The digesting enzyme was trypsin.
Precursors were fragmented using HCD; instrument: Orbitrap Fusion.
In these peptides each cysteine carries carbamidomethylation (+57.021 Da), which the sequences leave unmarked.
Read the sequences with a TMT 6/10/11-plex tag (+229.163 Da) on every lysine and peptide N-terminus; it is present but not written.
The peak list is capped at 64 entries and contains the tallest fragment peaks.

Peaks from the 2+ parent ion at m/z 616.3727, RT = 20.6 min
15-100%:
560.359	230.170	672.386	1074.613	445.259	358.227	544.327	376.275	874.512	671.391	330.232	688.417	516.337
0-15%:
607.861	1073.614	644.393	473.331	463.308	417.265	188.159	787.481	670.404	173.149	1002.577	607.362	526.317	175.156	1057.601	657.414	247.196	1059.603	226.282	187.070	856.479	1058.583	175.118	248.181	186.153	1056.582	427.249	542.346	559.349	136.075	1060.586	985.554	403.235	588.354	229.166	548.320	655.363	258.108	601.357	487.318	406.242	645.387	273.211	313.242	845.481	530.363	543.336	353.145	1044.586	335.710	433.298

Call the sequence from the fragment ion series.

In neutral form, the 2+ precursor at m/z 616.3727 has a mass of 1230.731 Da.

From the C-terminus, the y series, with water plus one proton (19.018) as its origin:
y1 376.275: +357.257 = K(+229.16)
y2 463.308: +87.033 = S
y3 560.359: +97.051 = P
y4 688.417: +128.058 = Q
y5 787.481: +99.064 = V
y6 874.512: +87.031 = S
From the end of the y ladder to the whole peptide (MH+): 357.23 = Q with the terminal +229.16

Beginning at a proton (1.007), read the b ions from the N-terminus:
b1 358.227: +357.220 = Q with the terminal +229.16
b2 445.259: +87.032 = S
b3 544.327: +99.068 = V
b4 672.386: +128.059 = Q
From the last b ion to the whole peptide (MH+, less water): 541.34 = unidentified residues

QSVQPSK matches; calculated mass 1230.734 Da.

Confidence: 99%
Labelled peaks:
376.28,y(1)
463.31,y(2)
560.36,y(3)
688.42,y(4)
787.48,y(5)
874.51,y(6)
358.23,b(1)
445.26,b(2)
544.33,b(3)
672.39,b(4)
542.35,y(3)-H2O
543.34,y(3)-NH3
670.40,y(4)-H2O
671.39,y(4)-NH3
335.71,y(4)-H2O++
427.25,b(2)-H2O
526.32,b(3)-H2O
655.36,b(4)-NH3
330.23,a(1)
417.27,a(2)
516.34,a(3)
644.39,a(4)
607.36,prec-H2O++
607.86,prec-NH3++
230.17,tag ion